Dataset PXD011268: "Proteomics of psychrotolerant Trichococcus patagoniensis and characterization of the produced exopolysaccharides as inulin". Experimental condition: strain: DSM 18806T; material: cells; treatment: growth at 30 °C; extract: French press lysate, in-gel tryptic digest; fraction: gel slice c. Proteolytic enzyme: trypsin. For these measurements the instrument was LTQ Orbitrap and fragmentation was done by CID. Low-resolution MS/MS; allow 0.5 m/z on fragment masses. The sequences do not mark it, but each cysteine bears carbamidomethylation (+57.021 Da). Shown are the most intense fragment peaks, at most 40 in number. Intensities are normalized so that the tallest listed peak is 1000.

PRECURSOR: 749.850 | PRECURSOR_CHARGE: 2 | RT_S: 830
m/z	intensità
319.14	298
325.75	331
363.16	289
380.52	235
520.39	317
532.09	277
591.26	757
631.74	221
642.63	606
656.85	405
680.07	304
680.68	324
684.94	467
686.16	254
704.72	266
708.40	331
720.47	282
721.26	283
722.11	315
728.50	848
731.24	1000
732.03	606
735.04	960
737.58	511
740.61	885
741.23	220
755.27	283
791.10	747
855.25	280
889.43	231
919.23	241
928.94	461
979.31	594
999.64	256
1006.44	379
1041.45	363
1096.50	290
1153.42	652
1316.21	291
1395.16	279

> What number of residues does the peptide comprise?
14 residues.

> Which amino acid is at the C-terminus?
K (lysine).

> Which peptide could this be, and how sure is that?
1) LTMM(ox)SQAEANSATK, highly likely
2) LTM(ox)MSQAEANSATK, less likely
These differ only in where the modification sits.

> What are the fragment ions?
y(3) = 319.14; y(5) = 520.39; y(6) = 591.26; y(12)++ = 642.63; b(6) = 708.40; y(7) = 720.47; prec-H2O++ = 740.61; y(8) = 791.10; y(9) = 919.23; b(9) = 979.31; y(10) = 1006.44; y(11) = 1153.42